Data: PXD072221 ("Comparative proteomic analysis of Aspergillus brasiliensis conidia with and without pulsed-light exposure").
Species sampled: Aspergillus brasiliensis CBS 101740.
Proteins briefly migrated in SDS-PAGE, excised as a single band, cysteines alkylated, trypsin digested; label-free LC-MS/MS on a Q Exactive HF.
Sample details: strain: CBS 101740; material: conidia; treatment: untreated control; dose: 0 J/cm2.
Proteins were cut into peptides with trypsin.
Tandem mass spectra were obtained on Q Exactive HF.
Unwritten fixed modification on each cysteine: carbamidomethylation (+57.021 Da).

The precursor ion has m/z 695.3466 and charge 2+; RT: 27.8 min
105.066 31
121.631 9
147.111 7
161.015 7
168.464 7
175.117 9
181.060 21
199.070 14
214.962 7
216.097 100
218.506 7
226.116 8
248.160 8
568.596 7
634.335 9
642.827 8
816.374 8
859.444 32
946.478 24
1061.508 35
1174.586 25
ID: SQLDSPQSDLATK, 99%
Mods: none
Formula: C57H96N16O24
Calculated monoisotopic mass: 1388.6783 Da
Precursor mass error: +0.2 ppm
From protein: Pre-mRNA-splicing ATP-dependent RNA helicase PRP28 (ASPBRDRAFT_55768, A0A1L9UHM7)
Residues: 407-419
Species: Aspergillus brasiliensis
Order taken from the database: S1-Q2, P6-Q7, S8-A11
Ion assignments: 147.111 = y1; 248.160 = y2; 634.335 = y6; 859.444 = y8; 946.478 = y9; 1061.508 = y10; 1174.586 = y11; 216.097 = b2; 642.827 = y12-18^2+; 199.070 = b2-17; 226.116 = internal PQ